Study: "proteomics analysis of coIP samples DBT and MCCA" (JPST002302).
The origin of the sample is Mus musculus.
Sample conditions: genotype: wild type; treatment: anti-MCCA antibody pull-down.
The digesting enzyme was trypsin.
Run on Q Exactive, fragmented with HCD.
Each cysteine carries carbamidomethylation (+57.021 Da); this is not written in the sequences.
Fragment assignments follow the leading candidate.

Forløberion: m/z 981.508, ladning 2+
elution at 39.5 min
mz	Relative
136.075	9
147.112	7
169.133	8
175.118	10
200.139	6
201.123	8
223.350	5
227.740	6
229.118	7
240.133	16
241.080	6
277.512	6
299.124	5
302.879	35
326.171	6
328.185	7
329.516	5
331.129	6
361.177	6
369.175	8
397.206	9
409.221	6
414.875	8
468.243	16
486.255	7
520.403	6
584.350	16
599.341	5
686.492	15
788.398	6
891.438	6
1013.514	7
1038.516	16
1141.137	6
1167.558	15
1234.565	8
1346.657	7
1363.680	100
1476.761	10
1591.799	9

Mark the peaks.
175.118 -> y1; 201.123 -> int LD-28; 229.118 -> int LD; 240.133 -> b3-18; 326.171 -> int DLP; 328.185 -> int VLD; 468.243 -> b5-18; 486.255 -> b5; 584.350 -> y5; 599.341 -> b6; 1038.516 -> y8; 1167.558 -> y9; 1346.657 -> y11-17; 1363.680 -> y11; 1476.761 -> y12; 1591.799 -> y13

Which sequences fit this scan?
{"ASVLDLPVEFCFPAQLR": 0.99}

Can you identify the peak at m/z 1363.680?
You are looking at y11 at m/z 1363.680, which corresponds to the last 11 residues (PVEFCFPAQLR), charge 1+.